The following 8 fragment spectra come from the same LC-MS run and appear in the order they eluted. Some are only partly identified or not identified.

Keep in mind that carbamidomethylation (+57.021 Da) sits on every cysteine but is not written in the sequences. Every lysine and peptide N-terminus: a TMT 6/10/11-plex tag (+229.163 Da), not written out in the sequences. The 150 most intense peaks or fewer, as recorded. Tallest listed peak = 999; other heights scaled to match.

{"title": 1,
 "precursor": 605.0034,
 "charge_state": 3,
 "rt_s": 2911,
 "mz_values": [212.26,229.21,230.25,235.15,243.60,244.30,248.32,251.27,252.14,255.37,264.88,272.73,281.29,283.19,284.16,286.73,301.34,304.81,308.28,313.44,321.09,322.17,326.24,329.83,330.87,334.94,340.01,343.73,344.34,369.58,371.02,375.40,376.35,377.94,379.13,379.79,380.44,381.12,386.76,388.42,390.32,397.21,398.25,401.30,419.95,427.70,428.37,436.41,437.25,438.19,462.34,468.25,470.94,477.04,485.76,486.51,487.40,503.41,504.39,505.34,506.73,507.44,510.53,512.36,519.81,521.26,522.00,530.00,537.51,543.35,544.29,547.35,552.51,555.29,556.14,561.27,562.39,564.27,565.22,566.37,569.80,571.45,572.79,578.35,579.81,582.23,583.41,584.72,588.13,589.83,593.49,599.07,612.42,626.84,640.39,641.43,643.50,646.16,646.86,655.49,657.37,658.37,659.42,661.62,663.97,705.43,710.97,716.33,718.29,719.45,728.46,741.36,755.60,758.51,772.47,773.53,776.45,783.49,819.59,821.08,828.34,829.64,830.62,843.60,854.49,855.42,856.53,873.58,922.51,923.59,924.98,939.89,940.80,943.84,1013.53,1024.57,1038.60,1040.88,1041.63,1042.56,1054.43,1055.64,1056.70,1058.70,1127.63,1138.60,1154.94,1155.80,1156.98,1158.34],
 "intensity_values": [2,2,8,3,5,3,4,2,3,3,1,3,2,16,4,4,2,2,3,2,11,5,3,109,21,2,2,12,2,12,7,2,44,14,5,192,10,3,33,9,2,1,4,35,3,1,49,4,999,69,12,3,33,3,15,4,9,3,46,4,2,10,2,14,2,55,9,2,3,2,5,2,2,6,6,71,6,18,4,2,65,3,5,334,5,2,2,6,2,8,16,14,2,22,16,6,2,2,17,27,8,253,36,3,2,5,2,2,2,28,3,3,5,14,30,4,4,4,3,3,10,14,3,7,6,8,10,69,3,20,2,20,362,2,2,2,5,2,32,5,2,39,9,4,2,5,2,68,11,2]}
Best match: RVSADDPANPGQK
Confidence: 99%
Not ruled out: none
Labelled peaks:
y1+: 376.35
y2+: 504.39
y3+: 561.27
y4+: 658.37
y4++: 329.83
y5+: 772.47
y5++: 386.76
y7+: 940.80
y7++: 470.94
y8+: 1055.64
b5++: 379.79
b6+: 873.58
b6++: 437.25
b8+: 1041.63
b8++: 521.26
b9+: 1155.80
b9++: 578.35
b10++: 626.84
b11++: 655.49
b12++: 719.45
b6-H2O++: 428.37
y2+ 13C: 505.34
y3+ 13C: 562.39
y4+ 13C: 659.42
y5+ 13C: 773.53
b8+ 13C: 1042.56
y8+ 13C: 1056.70
b9+ 13C: 1156.98

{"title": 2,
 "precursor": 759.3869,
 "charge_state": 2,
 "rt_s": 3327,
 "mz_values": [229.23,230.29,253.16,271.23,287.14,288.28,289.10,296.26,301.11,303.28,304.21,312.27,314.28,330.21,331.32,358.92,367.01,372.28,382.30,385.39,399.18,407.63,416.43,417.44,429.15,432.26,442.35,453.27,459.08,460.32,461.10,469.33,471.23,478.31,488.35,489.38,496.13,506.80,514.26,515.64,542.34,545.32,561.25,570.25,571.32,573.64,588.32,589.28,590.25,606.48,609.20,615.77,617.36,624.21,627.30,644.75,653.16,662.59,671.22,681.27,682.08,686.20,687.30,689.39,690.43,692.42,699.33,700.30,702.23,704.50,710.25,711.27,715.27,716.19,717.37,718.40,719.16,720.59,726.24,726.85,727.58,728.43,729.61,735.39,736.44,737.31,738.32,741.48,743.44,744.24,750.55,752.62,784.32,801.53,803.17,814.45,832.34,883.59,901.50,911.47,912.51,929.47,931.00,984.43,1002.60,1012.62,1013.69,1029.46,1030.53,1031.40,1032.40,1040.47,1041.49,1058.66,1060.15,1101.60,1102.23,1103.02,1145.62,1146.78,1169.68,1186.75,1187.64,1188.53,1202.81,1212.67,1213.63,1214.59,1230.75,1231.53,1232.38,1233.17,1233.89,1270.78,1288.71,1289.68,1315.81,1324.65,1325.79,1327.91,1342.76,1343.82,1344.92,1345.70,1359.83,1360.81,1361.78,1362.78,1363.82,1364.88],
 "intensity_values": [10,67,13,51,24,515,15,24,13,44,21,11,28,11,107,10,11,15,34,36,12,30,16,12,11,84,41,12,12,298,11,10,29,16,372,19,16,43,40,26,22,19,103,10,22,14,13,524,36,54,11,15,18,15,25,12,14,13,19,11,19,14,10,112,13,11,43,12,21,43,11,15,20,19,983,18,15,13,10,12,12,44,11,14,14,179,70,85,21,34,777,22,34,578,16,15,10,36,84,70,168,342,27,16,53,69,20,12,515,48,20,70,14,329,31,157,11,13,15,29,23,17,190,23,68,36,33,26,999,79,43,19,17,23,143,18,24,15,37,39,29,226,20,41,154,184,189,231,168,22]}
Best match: TEEQPSEAELR
Confidence: 99%
Not ruled out: none
Labelled peaks:
y2+: 288.28
y4+: 488.35
y6+: 704.50
y7+: 801.53
y8+: 929.47
y9+: 1058.66
y10+: 1187.64
b1+: 331.32
b2+: 460.32
b3+: 589.28
b4+: 717.37
b6+: 901.50
b7+: 1030.53
b8+: 1101.60
b9+: 1230.75
b10+: 1343.82
y2-NH3+: 271.23
y4-NH3+: 471.23
y8-H2O+: 911.47
y8-NH3+: 912.51
y10-H2O+: 1169.68
b2-H2O+: 442.35
b3-H2O+: 571.32
b4-H2O+: 699.33
b6-H2O+: 883.59
b7-H2O+: 1012.62
b9-H2O+: 1212.67
b10-H2O+: 1325.79
a1+: 303.28
a2+: 432.26
a3+: 561.25
a4+: 689.39
a7+: 1002.60
precursor-H2O++: 750.55
y4+ 13C: 489.38
b3+ 13C: 590.25
b4-H2O+ 13C: 700.30
b4+ 13C: 718.40
b7-H2O+ 13C: 1013.69
b7+ 13C: 1031.40
y10+ 13C: 1188.53
b10+ 13C: 1344.92

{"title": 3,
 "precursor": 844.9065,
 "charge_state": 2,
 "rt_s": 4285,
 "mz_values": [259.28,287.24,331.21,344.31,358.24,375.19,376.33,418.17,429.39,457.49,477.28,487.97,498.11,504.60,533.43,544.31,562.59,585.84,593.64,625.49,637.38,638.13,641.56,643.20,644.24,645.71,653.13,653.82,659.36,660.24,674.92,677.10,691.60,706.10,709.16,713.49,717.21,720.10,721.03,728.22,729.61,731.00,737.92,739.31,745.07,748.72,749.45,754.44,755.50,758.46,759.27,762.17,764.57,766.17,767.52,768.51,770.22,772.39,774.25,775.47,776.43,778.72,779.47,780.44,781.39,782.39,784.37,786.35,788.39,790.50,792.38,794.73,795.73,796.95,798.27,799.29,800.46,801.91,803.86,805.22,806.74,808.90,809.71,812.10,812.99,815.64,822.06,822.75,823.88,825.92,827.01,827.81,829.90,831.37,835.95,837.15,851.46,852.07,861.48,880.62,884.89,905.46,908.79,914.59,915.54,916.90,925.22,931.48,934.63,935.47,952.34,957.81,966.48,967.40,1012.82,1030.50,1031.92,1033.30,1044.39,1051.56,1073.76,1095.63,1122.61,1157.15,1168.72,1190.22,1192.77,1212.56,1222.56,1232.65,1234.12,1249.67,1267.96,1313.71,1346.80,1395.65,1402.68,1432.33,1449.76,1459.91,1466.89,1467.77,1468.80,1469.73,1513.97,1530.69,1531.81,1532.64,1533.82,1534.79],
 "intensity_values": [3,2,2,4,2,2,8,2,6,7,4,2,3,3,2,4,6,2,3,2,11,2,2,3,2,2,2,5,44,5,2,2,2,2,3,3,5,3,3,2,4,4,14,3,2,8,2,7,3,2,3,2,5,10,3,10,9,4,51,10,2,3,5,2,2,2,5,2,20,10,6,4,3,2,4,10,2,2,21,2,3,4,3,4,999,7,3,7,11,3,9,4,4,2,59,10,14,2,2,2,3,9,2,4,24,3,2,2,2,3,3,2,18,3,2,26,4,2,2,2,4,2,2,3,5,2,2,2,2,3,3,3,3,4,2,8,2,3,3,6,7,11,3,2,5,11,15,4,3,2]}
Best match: GGISDDM[Oxidation]MCTK
Confidence: 80%
Not ruled out: GGISDDMM[Oxidation]CTK (10%)
Too few site-determining ions to place the modification firmly.
Labelled peaks (best match):
y5+: 915.54
y6+: 1030.50
b5+: 659.36
b6+: 774.25
precursor-H2O++: 835.95
b5+ 13C: 660.24

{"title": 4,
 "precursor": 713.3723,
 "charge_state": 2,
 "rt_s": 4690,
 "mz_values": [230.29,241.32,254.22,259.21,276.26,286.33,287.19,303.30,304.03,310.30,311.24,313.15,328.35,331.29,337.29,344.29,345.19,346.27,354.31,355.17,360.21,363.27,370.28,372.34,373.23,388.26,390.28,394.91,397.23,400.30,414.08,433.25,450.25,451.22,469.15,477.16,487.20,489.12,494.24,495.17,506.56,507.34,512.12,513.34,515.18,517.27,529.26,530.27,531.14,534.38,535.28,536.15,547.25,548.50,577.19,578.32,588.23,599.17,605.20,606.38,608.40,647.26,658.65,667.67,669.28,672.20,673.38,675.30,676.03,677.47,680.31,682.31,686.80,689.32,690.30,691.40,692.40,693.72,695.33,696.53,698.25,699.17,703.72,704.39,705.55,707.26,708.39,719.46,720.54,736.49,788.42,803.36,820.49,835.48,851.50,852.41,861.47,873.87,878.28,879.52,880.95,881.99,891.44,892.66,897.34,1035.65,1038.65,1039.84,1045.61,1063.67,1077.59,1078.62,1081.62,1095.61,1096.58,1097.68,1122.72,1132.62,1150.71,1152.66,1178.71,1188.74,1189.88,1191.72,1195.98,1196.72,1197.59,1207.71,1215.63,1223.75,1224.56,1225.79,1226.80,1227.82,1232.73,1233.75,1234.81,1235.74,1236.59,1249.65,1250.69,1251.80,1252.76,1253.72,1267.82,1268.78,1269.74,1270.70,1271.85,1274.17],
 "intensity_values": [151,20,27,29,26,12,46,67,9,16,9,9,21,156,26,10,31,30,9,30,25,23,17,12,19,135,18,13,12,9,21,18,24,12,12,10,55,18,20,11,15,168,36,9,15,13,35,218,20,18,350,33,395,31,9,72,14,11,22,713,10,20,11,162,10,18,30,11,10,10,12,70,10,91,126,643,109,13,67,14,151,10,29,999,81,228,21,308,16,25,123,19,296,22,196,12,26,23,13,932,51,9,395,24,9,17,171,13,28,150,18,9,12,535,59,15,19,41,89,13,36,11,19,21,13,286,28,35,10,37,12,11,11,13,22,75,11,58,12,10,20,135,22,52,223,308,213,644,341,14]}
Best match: TGFALCPSSTR
Confidence: 99%
Not ruled out: none
Labelled peaks:
y2+: 276.26
y3+: 363.27
y4+: 450.25
y5+: 547.25
y6+: 707.26
y7+: 820.49
y8+: 891.44
y9+: 1038.65
y10+: 1095.61
b1+: 331.29
b2+: 388.26
b3+: 535.28
b4+: 606.38
b5+: 719.46
b6+: 879.52
b8+: 1063.67
b9+: 1150.71
b10+: 1251.80
y2-NH3+: 259.21
y5-H2O+: 529.26
y5-NH3+: 530.27
y6-H2O+: 689.32
y6-NH3+: 690.30
b6-H2O+: 861.47
b8-H2O+: 1045.61
b9-H2O+: 1132.62
b10-H2O+: 1233.75
a1+: 303.30
a2+: 360.21
a3+: 507.34
a4+: 578.32
a6+: 851.50
precursor-H2O++: 704.39
y5-NH3+ 13C: 531.14
b3+ 13C: 536.15
y6+ 13C: 708.39
b5+ 13C: 720.54
y9+ 13C: 1039.84
y10+ 13C: 1096.58
b10-H2O+ 13C: 1234.81
b10+ 13C: 1252.76

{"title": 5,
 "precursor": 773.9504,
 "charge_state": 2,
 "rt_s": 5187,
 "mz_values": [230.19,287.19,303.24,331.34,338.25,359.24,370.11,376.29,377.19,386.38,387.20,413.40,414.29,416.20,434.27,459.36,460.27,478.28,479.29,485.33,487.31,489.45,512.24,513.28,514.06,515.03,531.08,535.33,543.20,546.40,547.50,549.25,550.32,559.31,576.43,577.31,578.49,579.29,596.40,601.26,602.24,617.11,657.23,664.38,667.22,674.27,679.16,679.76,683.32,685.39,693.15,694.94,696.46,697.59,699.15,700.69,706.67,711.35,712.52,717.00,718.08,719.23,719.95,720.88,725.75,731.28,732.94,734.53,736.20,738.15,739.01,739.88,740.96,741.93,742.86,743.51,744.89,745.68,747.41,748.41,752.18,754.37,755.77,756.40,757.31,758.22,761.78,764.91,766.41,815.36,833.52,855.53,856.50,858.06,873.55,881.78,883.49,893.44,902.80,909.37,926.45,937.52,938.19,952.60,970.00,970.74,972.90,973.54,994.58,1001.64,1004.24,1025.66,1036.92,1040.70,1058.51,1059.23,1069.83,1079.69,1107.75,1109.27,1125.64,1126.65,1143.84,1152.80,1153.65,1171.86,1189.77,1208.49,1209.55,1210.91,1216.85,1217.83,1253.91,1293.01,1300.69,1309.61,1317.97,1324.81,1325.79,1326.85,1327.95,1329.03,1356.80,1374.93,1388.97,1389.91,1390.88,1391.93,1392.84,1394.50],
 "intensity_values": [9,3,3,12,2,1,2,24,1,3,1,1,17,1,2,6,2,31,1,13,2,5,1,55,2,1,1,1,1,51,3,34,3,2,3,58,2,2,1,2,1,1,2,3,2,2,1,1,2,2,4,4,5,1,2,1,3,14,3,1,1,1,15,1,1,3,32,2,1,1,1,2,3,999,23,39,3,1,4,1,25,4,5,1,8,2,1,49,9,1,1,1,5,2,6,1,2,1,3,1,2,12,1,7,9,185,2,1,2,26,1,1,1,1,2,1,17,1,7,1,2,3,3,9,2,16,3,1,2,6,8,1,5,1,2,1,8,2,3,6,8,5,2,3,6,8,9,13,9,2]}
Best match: TM[Oxidation]VPTPEGLK
Confidence: 99%
Not ruled out: none
Labelled peaks:
y1+: 376.29
y3+: 546.40
y7+: 970.74
b2+: 478.28
b3+: 577.31
b7+: 1001.64
a3+: 549.25
precursor-H2O++: 764.91
y1+ 13C: 377.19
b2+ 13C: 479.29
y3+ 13C: 547.50
b3+ 13C: 578.49

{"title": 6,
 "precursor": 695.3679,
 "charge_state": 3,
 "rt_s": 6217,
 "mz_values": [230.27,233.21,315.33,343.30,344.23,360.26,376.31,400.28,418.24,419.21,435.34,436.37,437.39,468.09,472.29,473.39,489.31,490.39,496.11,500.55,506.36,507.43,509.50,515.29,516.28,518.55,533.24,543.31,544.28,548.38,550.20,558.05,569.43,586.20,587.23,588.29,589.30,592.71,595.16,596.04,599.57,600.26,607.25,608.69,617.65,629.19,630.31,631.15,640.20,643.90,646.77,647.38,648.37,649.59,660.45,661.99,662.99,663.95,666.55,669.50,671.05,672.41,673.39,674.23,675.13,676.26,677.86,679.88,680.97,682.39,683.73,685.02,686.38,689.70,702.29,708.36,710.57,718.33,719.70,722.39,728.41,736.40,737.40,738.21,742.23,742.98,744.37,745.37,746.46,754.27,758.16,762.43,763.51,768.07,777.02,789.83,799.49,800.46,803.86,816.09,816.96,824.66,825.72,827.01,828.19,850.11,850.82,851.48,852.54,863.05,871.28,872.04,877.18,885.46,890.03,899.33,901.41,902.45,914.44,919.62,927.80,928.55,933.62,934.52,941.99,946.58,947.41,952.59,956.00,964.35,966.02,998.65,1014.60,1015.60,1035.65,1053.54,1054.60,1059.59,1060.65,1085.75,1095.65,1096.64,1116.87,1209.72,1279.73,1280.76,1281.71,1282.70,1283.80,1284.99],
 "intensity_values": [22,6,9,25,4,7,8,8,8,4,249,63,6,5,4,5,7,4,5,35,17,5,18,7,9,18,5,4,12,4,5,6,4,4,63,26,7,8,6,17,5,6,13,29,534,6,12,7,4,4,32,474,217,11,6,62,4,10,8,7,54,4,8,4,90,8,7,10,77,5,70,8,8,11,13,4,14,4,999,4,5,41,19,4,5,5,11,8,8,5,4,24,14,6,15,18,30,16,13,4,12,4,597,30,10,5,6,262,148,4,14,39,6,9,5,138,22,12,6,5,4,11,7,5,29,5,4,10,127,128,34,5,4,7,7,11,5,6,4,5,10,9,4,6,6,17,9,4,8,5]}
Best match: LYTEDTTLRDPDFIR
Confidence: 99%
Not ruled out: none
Labelled peaks:
y3+: 435.34
y5+: 647.38
y6+: 762.43
y10++: 617.65
y11++: 675.13
b1+: 343.30
b4+: 736.40
b5+: 851.48
b9++: 661.99
b10++: 719.70
b12++: 825.72
b13++: 899.33
y7-NH3+: 901.41
y3+ 13C: 436.37
y5+ 13C: 648.37
b4+ 13C: 737.40
y6+ 13C: 763.51
b5+ 13C: 852.54
y7-NH3+ 13C: 902.45

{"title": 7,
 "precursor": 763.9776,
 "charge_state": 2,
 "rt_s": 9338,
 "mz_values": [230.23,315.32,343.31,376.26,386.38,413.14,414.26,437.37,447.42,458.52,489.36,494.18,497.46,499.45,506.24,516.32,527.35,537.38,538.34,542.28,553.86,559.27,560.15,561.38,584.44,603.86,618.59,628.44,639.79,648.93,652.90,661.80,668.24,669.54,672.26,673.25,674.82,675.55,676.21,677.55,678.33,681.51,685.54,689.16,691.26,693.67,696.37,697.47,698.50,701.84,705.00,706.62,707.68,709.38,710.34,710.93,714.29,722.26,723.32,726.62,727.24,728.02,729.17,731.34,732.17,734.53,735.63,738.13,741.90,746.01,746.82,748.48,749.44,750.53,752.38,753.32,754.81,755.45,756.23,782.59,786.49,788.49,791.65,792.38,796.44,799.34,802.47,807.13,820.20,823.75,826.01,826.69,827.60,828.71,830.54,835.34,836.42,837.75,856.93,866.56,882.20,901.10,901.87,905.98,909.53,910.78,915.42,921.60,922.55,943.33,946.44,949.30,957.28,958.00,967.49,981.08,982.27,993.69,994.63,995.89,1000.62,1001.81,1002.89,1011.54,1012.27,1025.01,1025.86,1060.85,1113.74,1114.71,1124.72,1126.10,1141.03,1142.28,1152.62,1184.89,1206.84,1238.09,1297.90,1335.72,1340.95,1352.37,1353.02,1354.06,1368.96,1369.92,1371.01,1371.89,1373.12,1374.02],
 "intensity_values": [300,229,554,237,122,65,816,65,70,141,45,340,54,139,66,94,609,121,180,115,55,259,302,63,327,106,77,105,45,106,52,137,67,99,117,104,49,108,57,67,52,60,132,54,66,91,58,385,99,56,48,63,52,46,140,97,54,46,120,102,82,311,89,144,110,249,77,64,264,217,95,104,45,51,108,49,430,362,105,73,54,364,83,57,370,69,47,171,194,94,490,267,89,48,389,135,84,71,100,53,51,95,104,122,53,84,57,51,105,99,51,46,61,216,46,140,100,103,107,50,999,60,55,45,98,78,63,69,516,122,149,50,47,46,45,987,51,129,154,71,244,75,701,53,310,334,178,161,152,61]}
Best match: LALGIVNTLLDR
Confidence: 99%
Not ruled out: none
Labelled peaks:
y4+: 516.32
y6+: 731.34
y7+: 830.54
y9+: 1000.62
y10+: 1113.74
y11+: 1184.89
b1+: 343.31
b2+: 414.26
b3+: 527.35
b4+: 584.44
b5+: 697.47
b6+: 796.44
b7+: 910.78
b8+: 1011.54
b9+: 1124.72
b11+: 1353.02
b8-H2O+: 993.69
b8-NH3+: 994.63
a1+: 315.32
a2+: 386.38
a3+: 499.45
a5+: 669.54
precursor-H2O++: 754.81
b5+ 13C: 698.50
y9+ 13C: 1001.81
y10+ 13C: 1114.71
b11+ 13C: 1354.06

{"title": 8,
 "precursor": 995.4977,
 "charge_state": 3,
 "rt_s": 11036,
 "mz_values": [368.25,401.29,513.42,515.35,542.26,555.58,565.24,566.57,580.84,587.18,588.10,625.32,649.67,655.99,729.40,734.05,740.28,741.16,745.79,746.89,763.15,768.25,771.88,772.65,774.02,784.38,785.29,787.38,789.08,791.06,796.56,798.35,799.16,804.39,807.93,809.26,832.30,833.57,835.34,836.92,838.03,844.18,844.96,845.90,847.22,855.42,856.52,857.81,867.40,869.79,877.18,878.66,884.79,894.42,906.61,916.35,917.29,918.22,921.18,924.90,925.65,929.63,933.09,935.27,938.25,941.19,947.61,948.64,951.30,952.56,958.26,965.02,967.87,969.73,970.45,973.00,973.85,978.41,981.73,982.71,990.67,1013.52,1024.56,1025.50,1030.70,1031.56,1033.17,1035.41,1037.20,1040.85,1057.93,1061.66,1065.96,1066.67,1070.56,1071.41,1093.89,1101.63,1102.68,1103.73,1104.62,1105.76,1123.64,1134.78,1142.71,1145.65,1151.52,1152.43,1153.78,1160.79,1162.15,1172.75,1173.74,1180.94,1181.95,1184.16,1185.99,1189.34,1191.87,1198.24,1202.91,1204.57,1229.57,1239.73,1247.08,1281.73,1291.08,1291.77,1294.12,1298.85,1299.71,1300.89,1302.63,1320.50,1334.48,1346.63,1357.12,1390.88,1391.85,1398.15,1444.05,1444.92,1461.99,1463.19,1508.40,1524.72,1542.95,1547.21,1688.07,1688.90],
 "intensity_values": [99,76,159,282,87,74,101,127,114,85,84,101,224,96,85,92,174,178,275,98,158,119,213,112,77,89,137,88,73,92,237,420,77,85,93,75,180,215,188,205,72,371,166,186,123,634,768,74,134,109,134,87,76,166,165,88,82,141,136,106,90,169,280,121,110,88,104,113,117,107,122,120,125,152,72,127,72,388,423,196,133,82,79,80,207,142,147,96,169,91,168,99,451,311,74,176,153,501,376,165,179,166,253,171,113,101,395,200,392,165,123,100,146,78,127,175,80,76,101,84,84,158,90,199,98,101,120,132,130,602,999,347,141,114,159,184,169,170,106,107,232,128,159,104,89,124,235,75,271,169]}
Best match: DFTFDPAQFPQAAFAAFVEELHTR
Confidence: 90%
Not ruled out: none
Labelled peaks:
y6+: 784.38
y8+: 1030.70
y9+: 1101.63
y10+: 1172.75
y12+: 1390.88
y15++: 844.18
y17++: 981.73
y19++: 1065.96
y22++: 1247.08
b4+: 740.28
b5+: 855.42
b6+: 952.56
b8+: 1151.52
b9+: 1298.85
b13++: 833.57
b16++: 978.41
b12-H2O++: 789.08
y21+++ or b12++: 798.35
y8+ 13C: 1031.56
y9+ 13C: 1102.68
b8+ 13C: 1152.43
y12+ 13C: 1391.85

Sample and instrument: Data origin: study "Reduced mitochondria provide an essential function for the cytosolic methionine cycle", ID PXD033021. The sample under study is from Paratrimastix pyriformis. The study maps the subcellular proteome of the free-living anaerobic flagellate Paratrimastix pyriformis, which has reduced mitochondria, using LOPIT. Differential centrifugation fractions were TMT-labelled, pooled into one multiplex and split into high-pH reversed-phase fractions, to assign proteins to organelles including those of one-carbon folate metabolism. Sample conditions: material: cells; tmt channels: differential centrifugation subcellular fractions (LOPIT). Proteins were digested with trypsin. Fragmentation by CID; spectra measured on Orbitrap Fusion. Expect fragment mass errors of up to 0.5 m/z.